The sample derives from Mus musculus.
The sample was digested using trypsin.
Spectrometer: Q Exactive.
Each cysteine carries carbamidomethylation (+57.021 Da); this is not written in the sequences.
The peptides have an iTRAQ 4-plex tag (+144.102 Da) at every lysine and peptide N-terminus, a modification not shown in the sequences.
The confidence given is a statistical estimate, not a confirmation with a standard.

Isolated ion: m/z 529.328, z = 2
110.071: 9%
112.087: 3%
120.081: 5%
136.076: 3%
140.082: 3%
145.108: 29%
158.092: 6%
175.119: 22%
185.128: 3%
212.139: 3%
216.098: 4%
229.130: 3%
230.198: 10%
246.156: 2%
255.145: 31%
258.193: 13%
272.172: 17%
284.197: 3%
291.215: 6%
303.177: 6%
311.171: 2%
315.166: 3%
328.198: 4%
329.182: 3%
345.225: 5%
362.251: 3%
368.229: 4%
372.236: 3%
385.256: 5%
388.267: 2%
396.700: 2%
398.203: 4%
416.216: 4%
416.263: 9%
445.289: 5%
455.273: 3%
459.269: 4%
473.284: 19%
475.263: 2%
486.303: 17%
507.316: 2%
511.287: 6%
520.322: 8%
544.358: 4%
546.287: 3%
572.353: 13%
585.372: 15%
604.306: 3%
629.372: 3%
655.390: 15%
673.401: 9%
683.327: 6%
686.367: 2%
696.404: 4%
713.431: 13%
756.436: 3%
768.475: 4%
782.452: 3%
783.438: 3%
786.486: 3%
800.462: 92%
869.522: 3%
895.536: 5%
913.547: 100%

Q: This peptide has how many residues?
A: Its length is 8 residues.

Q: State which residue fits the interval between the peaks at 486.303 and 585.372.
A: The residue matching the gap of 99.069 is valine (V), residue mass 99.068.

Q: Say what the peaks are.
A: 175.119: y1; 272.172: y2; 385.256: y3; 486.303: y4; 585.372: y5; 713.431: y6; 800.462: y7; 258.193: b1; 345.225: b2; 473.284: b3; 572.353: b4; 673.401: b5; 786.486: b6; 158.092: y1-NH3; 255.145: y2-NH3; 368.229: y3-NH3; 696.404: y6-NH3; 782.452: y7-H2O; 783.438: y7-NH3; 455.273: b3-H2O; 655.390: b5-H2O; 768.475: b6-H2O; 230.198: a1; 445.289: a3; 544.358: a4; 520.322: precursor-H2O++; 216.098: int(SQ); 311.171: int(QVT-H2O); 315.166: int(SQV); 329.182: int(QVT); 416.216: int(SQVT); 112.087: imm. R-NH3; 145.108: intact tag

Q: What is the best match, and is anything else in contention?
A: LSQVTLPR
Assignment confidence: confident

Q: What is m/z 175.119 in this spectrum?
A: m/z 175.119, ion y1, the last residue (R), charge 1+.